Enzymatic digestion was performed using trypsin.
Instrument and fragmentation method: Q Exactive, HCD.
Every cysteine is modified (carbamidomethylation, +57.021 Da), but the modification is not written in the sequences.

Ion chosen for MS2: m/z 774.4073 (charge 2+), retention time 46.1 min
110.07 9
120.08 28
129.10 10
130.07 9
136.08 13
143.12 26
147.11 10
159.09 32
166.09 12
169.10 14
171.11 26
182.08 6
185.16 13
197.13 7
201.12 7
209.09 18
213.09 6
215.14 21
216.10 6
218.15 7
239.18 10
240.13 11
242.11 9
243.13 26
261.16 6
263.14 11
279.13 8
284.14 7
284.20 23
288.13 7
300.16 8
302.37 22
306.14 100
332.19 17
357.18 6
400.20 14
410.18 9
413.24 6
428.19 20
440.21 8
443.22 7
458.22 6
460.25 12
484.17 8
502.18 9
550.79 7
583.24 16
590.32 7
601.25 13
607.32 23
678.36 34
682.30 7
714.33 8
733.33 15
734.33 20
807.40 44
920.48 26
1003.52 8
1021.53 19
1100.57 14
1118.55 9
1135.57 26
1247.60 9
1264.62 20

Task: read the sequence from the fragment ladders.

From precursor m/z 774.4073 and charge 2+, the neutral mass comes to 1546.800 Da.

y series, reading in from the C-terminus, initial value water plus a proton (19.018):
y1 147.11: +128.09 = K
y2 218.15: +71.04 = A
y3 332.19: +114.04 = N
y4 460.25: +128.06 = Q
y5 607.32: +147.07 = F
y6 678.36: +71.04 = A
y7 807.40: +129.04 = E
y8 920.48: +113.08 = L/I
y9 1021.53: +101.05 = T
y10 1135.57: +114.04 = N
y11 1264.62: +129.05 = E
Last y ion to whole peptide (MH+): 283.19 = a gap (residues unknown)

b series, read from the N-terminus, starting from a proton (1.007):
b2 171.11: +170.10 = tentatively A + V, or G + L/I, order unknown
b3 284.20: +113.09 = L/I
b4 413.24: +129.04 = E

Putting the steps together: [gap 170.10]LENTLEAFQNAK. This is not a full sequence. Each L may be isoleucine.

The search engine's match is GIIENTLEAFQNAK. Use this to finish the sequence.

The gap of 170.10 is GI, calculated 170.106.
Its calculated mass is 1546.799 Da, and the precursor gives 1546.800.

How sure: very strong
Peak assignments:
120.08: imm. F
129.10: y1-H2O
143.12: a2
147.11: y1
171.11: b2
201.12: y2-NH3
218.15: y2
284.20: b3
332.19: y3
357.18: int IEN
413.24: b4
443.22: y4-NH3
458.22: int IENT
460.25: y4
607.32: y5
678.36: y6
807.40: y7
920.48: y8
1003.52: y9-H2O
1021.53: y9
1118.55: y10-NH3
1135.57: y10
1247.60: y11-NH3
1264.62: y11